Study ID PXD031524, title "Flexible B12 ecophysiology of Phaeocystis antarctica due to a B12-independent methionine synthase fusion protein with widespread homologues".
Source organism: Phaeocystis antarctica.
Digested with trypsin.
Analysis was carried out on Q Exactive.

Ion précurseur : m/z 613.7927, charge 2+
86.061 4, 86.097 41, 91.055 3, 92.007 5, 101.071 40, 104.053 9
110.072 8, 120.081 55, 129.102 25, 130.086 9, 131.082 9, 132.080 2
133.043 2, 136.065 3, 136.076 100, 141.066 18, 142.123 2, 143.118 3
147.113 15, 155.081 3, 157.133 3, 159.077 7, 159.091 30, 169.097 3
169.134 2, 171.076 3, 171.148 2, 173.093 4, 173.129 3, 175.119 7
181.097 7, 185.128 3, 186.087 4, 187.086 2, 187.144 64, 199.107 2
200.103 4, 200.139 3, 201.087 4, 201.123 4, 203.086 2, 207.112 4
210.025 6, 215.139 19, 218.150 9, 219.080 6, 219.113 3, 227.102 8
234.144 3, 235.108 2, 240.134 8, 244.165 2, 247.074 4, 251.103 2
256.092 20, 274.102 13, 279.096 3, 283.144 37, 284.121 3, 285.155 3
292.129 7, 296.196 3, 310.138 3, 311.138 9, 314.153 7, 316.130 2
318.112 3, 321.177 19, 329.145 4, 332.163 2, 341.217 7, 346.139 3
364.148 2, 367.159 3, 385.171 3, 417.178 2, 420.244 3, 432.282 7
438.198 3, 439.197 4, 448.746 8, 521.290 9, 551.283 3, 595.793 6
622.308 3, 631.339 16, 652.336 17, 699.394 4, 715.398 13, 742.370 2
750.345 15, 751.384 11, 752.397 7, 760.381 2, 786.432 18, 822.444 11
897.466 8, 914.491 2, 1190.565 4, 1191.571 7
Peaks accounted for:
y1	147.11
y2	234.14
y3	321.18
y4	420.24
y5	521.29
y6	652.34
y8	822.44
b2	159.08
b3	274.10
y1-H2O	129.10
y1-NH3	130.09
b2-H2O	141.07
b3-H2O	256.09
a2	131.08
imm M	104.05
Assignment: GTDMAVMTVSSK (confidence 0.99)
Error: +2.1 ppm; Bond coverage: 9 of 11; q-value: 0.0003; Species: Phaeocystis antarctica; Observed mass: 1225.571 Da